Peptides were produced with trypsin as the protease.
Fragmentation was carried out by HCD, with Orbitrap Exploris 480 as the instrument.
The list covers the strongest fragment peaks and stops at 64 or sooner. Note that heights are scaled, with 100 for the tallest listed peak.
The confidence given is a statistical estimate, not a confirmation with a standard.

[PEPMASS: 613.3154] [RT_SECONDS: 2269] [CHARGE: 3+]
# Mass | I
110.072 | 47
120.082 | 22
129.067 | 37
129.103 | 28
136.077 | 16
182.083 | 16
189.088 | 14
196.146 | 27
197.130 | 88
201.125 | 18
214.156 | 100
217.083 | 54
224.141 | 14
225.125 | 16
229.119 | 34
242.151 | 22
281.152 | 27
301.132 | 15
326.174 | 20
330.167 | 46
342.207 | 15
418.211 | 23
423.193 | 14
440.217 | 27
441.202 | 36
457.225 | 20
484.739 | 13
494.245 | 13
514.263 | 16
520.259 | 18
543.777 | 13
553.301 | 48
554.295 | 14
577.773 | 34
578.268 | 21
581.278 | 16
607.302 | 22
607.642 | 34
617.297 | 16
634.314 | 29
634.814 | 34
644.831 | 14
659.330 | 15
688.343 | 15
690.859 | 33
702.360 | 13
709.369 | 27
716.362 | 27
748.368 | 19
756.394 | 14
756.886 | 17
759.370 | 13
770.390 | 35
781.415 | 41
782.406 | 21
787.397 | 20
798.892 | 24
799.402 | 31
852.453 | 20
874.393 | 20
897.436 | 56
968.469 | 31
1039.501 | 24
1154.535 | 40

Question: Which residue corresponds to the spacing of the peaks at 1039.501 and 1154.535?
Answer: The gap amounts to 115.034; the matching residue is aspartate (D) at residue mass 115.027.

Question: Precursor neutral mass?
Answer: Subtract 1.00728 from the m/z and multiply the result by 3: 1836.924 Da.

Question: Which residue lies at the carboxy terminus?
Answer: Residue: tyrosine (Y).

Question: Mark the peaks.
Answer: 214.156 (a2), 897.436 (y7), 217.083 (int(TD)), 553.301 (b5-H2O), 110.072 (imm(H)), 330.167 (int(ITD)), 781.415 (b7-H2O), 1154.535 (y10), 129.067 (int(AG)), 441.202 (b4-NH3), 770.390 (b14-H2O²⁺), 577.773 (y10²⁺), 634.814 (y11²⁺ iso1), 229.119 (int(DL)), 607.642 (parent-NH3³⁺), 690.859 (y12²⁺), 968.469 (y8), 634.314 (y11²⁺), 281.152 (y2), 440.217 (b4-H2O), 709.369 (y5), 798.892 (y14²⁺), 1039.501 (y9), 418.211 (y3), 242.151 (b2), 607.302 (parent-H2O³⁺), 782.406 (b7-NH3), 852.453 (b8-H2O), 326.174 (b3-NH3), 748.368 (y13²⁺), 520.259 (y9²⁺), 201.125 (int(DL-CO)), 225.125 (b2-NH3), 581.278 (y4), 136.077 (imm(Y)), 182.083 (y1), 342.207 (int(DLL)), 301.132 (int(YH)), 224.141 (b2-H2O), 189.088 (int(TD-CO)), 702.360 (b13-NH3²⁺), 484.739 (y8²⁺)

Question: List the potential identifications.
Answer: QITDLLDAAGMKYHVY (0.99)

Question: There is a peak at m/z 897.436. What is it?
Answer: The peak at m/z 897.436 comes from y7, that is, the last 7 residues (GMKYHVY), charge 1+.

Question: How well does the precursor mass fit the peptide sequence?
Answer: Error +8.9 ppm vs. calculated m/z 613.3100.

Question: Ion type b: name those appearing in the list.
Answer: b2.

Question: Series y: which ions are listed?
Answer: y1, y2, y3, y4, y5, y7, y8, y9, y10, y11, y12, y13 and y14.